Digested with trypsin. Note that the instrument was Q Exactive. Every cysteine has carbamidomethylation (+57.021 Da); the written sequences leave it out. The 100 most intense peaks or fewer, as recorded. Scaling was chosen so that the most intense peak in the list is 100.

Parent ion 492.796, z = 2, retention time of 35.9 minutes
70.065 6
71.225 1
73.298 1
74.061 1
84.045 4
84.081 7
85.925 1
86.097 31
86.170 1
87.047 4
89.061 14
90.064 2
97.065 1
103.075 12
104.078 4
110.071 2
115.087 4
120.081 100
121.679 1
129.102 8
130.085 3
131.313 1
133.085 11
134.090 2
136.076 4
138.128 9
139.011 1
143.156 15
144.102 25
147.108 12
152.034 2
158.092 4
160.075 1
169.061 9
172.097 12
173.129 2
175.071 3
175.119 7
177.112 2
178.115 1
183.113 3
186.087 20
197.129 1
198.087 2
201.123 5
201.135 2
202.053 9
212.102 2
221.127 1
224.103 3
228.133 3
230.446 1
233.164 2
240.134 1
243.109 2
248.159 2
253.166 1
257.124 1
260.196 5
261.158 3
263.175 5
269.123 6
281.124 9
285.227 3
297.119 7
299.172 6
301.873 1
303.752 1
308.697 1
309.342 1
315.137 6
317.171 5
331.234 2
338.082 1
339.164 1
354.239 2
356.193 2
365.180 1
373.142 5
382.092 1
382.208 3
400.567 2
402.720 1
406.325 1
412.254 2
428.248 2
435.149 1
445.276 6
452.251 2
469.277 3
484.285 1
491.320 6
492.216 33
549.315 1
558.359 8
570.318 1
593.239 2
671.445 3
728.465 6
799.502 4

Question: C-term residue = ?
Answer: K, lysine.

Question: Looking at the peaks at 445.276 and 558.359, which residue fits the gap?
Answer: The residue mass of leucine or isoleucine (L/I) is 113.084, which matches the gap of 113.083.

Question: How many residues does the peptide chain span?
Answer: 10 residues in total.

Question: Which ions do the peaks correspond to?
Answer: 84.08 (imm(K-NH3)), 86.10 (imm(L/I)), 129.10 (y1-H2O), 130.09 (y1-NH3), 158.09 (a2), 169.06 (b2-NH3), 186.09 (b2), 243.11 (internal NAG), 257.12 (b3), 260.20 (y2), 297.12 (b4-NH3), 299.17 (internal INA), 331.23 (y3), 356.19 (internal NAGL), 412.25 (internal LINA), 428.25 (y4-NH3), 445.28 (y4), 484.29 (precursor-NH3²⁺), 558.36 (y5), 671.45 (y6), 728.47 (y7), 799.50 (y8)

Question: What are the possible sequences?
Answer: ANAGLINALK (confidence 0.99)

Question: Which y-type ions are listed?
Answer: y2, y3, y4, y5, y6, y7 and y8.

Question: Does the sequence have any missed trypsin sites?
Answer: None.